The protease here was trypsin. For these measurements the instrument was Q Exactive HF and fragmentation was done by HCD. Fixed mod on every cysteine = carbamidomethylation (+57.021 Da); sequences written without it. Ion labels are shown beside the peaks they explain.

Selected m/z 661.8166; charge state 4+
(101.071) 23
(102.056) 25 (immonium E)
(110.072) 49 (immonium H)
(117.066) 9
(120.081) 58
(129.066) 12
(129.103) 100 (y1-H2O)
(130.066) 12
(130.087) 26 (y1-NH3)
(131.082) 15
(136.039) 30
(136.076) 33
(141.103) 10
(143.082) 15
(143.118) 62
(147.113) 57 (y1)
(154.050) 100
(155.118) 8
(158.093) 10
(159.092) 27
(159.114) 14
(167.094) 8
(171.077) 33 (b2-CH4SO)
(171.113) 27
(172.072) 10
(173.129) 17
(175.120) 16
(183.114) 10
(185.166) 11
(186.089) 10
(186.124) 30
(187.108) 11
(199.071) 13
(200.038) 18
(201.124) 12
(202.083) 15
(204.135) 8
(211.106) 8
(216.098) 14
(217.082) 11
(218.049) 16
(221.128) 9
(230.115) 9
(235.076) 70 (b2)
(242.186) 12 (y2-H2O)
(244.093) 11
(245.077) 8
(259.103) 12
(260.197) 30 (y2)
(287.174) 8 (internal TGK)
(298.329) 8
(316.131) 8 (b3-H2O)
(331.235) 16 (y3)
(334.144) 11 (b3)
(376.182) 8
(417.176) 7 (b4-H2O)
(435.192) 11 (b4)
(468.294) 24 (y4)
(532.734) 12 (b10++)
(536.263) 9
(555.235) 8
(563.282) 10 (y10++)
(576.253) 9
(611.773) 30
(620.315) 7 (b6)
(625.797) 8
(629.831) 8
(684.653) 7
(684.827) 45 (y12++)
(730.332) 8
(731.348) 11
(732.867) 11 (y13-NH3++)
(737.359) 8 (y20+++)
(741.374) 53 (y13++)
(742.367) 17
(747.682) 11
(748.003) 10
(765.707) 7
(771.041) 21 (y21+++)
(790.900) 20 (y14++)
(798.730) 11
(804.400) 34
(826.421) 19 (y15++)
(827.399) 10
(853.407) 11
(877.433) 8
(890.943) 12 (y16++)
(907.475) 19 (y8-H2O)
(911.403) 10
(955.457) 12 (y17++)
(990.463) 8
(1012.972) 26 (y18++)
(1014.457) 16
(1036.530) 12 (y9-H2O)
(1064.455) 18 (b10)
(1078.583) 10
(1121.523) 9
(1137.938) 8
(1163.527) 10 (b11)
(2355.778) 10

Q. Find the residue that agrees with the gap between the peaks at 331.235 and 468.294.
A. Difference 137.059, in line with histidine (H) (residue mass 137.059).

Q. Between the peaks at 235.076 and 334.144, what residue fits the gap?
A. The spacing of 99.068 matches valine (V), whose residue mass is 99.068.

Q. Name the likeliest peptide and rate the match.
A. SM[+15.9949]VTGKDEEAVLNEAERGEDHALK
Posterior probability: 0.99
Other candidates: none found

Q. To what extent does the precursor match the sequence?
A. Theoretical m/z = 661.8184, thus error = -2.8 ppm.

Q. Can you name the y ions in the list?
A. y1, y2, y3, y4, y10, y12, y13, y14, y15, y16, y17, y18, y20 and y21.